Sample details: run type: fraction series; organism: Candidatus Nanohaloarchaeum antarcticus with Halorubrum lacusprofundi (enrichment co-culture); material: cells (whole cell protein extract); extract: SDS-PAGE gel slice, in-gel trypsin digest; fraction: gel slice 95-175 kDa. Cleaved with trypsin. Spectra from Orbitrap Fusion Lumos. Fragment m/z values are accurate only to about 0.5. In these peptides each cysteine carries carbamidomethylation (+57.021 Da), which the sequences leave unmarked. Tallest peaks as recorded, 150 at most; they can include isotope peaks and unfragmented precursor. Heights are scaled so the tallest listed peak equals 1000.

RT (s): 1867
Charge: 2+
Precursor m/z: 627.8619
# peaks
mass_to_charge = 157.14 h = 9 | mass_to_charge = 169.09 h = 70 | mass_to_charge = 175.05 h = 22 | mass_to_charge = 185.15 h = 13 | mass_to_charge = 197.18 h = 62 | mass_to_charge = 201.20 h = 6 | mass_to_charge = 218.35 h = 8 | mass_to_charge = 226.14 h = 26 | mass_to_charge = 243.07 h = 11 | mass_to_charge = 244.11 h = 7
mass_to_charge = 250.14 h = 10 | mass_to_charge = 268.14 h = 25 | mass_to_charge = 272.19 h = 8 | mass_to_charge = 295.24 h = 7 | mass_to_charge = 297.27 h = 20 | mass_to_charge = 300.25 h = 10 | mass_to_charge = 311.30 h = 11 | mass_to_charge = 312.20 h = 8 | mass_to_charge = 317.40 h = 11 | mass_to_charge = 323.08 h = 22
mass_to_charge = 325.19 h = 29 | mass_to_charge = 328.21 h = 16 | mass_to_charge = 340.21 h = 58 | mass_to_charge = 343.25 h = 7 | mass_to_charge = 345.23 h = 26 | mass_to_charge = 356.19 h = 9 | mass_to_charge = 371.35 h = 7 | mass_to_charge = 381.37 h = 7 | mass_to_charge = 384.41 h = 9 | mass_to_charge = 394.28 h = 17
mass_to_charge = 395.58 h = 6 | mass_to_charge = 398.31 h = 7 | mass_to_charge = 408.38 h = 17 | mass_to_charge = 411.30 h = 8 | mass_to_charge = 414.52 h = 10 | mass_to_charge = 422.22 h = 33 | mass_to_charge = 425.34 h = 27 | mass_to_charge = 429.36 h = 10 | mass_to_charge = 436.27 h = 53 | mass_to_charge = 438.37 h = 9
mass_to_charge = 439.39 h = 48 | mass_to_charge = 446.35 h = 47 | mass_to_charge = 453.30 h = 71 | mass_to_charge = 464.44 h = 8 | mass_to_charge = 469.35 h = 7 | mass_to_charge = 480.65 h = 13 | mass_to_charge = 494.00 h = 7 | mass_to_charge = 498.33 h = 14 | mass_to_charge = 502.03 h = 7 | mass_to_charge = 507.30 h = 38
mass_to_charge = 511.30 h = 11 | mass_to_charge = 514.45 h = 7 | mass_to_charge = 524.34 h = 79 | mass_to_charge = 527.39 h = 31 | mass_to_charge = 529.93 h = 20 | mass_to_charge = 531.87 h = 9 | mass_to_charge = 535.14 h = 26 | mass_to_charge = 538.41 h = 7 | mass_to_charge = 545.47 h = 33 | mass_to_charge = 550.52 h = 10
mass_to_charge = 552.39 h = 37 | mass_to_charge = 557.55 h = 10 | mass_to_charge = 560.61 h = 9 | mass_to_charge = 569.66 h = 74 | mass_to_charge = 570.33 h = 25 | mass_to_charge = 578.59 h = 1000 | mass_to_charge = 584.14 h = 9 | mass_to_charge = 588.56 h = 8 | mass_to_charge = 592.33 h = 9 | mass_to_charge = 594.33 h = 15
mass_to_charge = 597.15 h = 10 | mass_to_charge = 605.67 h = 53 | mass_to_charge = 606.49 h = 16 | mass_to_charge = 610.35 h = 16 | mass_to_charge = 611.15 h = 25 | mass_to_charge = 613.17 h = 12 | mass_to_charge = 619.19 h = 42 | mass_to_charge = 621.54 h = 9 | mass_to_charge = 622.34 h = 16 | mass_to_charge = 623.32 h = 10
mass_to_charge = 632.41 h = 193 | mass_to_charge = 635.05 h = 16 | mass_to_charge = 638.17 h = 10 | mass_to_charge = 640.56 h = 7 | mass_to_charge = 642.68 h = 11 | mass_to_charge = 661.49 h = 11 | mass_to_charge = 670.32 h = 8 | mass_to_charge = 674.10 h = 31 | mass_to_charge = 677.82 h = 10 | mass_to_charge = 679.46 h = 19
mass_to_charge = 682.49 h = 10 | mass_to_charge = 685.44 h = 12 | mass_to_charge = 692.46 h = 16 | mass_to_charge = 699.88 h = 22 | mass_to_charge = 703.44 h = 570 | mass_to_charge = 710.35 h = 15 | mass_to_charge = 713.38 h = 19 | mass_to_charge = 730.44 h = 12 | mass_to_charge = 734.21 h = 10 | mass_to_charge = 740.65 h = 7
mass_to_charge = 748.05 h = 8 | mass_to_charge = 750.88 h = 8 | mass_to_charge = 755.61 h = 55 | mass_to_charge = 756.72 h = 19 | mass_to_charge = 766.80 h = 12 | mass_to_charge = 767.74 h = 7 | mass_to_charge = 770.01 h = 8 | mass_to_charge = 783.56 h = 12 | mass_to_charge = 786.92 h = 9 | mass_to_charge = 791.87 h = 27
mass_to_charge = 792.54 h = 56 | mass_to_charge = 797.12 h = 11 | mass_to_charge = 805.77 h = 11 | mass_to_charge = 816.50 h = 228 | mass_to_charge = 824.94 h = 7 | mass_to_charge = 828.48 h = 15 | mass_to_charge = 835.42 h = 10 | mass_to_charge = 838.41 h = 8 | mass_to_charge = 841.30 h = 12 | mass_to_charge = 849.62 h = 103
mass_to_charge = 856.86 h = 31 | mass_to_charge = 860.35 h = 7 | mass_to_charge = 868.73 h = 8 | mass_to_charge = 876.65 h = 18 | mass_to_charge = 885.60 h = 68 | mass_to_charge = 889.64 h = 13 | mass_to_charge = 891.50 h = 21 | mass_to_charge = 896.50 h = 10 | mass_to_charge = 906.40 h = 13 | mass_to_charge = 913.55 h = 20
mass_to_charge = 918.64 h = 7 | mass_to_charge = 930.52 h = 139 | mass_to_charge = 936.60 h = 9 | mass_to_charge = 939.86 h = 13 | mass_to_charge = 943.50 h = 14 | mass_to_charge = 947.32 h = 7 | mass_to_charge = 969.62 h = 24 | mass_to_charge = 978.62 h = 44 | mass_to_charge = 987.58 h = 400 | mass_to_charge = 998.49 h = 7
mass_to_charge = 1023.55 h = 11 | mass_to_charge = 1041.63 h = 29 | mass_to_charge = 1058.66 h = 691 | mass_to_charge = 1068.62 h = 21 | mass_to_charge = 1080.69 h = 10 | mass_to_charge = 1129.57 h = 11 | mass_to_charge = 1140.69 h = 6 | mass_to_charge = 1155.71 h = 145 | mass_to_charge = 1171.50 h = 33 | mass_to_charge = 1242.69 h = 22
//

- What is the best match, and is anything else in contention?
  VPAGNIASVTGLR
How sure: 0.99

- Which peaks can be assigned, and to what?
  a2: 169.09
y1: 175.05
b2: 197.18
b3: 268.14
b4: 325.19
y3: 345.23
b5-NH3: 422.22
b5: 439.39
y4: 446.35
a6: 524.34
y5-H2O: 527.39
y11^2+: 529.93
y5: 545.47
b6: 552.39
y12^2+: 578.59
y6: 632.41
y7: 703.44
b9-NH3: 792.54
y8: 816.50
y9: 930.52
y10-H2O: 969.62
y10: 987.58
y11-NH3: 1041.63
y11: 1058.66
y12: 1155.71

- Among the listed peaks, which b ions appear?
  b2, b3, b4, b5 and b6.

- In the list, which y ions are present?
  y1, y3, y4, y5, y6, y7, y8, y9, y10, y11 and y12.

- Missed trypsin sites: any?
  No missed sites.